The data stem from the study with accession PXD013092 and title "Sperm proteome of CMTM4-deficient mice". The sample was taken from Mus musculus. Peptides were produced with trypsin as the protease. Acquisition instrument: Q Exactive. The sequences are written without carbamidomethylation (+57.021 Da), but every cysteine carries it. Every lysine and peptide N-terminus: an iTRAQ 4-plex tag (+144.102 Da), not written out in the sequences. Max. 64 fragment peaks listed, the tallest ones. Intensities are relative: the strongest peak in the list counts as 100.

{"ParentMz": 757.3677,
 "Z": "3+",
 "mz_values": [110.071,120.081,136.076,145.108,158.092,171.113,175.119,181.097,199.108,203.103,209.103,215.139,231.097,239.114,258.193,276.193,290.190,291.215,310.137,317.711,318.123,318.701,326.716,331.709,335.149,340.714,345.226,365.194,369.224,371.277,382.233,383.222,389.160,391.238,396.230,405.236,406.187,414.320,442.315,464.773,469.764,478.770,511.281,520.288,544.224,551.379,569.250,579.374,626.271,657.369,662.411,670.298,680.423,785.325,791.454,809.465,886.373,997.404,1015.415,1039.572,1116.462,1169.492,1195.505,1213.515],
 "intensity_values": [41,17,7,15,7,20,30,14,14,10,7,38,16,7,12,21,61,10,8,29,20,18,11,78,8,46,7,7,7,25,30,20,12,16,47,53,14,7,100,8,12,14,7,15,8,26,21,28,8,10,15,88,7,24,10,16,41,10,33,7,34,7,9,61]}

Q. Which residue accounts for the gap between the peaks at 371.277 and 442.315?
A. The spacing of 71.038 matches alanine (A), whose residue mass is 71.037.

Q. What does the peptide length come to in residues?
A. The peptide has 18 residues.

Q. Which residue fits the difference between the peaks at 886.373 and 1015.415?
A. The gap is 129.042, which matches glutamate (E), residue mass 129.043.

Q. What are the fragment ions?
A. [(442.315, "b3+"), (670.298, "y5+"), (331.709, "b5-H2O++"), (290.190, "b4++"), (1213.515, "y10+"), (405.236, "b6++"), (396.230, "b6-H2O++"), (340.714, "b5++"), (110.071, "imm(H)"), (886.373, "y7+"), (1116.462, "y9+"), (1015.415, "y8+"), (175.119, "y1+"), (579.374, "b4+"), (551.379, "a4+"), (371.277, "b2+"), (785.325, "y6+"), (569.250, "y4+"), (318.123, "y2-NH3+"), (171.113, "int. TP-CO"), (120.081, "imm(F)"), (809.465, "b6+"), (231.097, "int. TE"), (145.108, "tag ion"), (520.288, "b8-H2O++"), (662.411, "b5-H2O+"), (199.108, "int. TP"), (406.187, "y3+"), (181.097, "int. TP-H2O"), (478.770, "b7++"), (258.193, "b1+"), (389.160, "y3-NH3+"), (469.764, "b7-H2O++"), (997.404, "y8-H2O+"), (203.103, "int. TE-CO"), (791.454, "b6-H2O+"), (1195.505, "y10-H2O+"), (335.149, "y2+"), (544.224, "int. PTETD"), (158.092, "y1-NH3+"), (136.076, "imm(Y)"), (680.423, "b5+"), (239.114, "int. HT"), (414.320, "a3+"), (209.103, "int. AH"), (1039.572, "b8-H2O+")]

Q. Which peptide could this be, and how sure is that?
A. ILAHTEFTPTETDTYACR
Confidence: very strong, 99%

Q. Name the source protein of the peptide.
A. Beta-2-microglobulin (B2m, P01887), residues 84 to 101.

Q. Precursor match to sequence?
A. The computed m/z is 757.3675; the error is therefore +0.3 ppm.

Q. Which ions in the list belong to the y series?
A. y1, y2, y3, y4, y5, y6, y7, y8, y9 and y10.